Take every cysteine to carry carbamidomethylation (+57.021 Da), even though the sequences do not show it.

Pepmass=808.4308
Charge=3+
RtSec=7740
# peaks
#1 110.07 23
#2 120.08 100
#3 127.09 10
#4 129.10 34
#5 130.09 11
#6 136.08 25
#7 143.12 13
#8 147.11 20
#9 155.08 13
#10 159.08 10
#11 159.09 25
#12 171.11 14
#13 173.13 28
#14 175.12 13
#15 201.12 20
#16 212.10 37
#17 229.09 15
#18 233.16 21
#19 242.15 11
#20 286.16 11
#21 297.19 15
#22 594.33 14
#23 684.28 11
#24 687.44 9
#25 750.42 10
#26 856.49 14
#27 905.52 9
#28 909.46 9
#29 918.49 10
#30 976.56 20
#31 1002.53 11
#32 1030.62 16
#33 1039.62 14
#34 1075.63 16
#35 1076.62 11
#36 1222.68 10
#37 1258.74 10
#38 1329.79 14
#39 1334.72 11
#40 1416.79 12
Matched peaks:
y1: 175.12
y7: 905.52
y8: 976.56
y9: 1075.63
y11: 1334.72
b2: 159.08
y16-NH3++: 909.46
Imm-F: 120.08
Assignment: TGLGFLQDSGLCVVADKLNFLR (fairly high)
Formula: C108H175N29O32S | Precursor mass error: +1.1 ppm | Backbone bonds with an ion: 6 of 21 | From protein: DNA-directed RNA polymerase I subunit RPA2 (Polr1b, P70700) | Protein's organism: Mus musculus | Observed mass: 2422.271 Da | Order not fixed by the main ion series: T1-G2, L3-L11, C12-V13, D16-L21

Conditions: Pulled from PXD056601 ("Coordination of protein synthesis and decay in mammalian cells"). The sample derives from Mus musculus. The protease here was trypsin. Precursors were fragmented using HCD; instrument: Orbitrap Exploris 480.